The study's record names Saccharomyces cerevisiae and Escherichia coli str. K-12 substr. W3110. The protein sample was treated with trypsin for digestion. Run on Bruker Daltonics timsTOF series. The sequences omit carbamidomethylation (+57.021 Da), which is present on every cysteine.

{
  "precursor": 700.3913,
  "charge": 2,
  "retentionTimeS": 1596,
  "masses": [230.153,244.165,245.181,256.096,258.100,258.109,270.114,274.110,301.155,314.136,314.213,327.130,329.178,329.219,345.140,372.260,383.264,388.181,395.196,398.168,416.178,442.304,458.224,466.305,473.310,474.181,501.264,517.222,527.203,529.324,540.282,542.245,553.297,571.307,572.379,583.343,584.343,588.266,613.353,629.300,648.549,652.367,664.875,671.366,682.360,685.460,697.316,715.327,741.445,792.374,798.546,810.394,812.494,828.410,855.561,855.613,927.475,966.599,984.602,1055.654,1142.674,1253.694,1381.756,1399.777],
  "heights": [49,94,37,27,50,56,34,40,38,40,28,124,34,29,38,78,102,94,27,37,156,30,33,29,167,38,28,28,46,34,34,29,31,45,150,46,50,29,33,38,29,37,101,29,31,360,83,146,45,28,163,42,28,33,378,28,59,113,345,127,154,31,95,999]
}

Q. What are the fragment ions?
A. 244.17 y2, 372.26 y3, 473.31 y4, 572.38 y5, 685.46 y6, 798.55 y7, 855.56 y8, 984.60 y9, 1055.65 y10, 1142.67 y11, 664.88 y13++, 258.11 b3, 345.14 b4, 416.18 b5, 715.33 b8, 828.41 b9, 927.48 b10, 966.60 y9-H2O, 327.13 b4-H2O, 398.17 b5-H2O, 527.20 b6-H2O, 697.32 b8-H2O, 810.39 b9-H2O, 388.18 a5, 1399.78 prec, 329.22 int. VTK, 383.26 int. GLLV, 442.30 int. LVTK

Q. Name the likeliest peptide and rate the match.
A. AGESAEGLLVTKPK
Assignment confidence: 99%

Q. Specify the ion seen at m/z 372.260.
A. m/z 372.260, ion y3, the last 3 residues (KPK), charge 1+.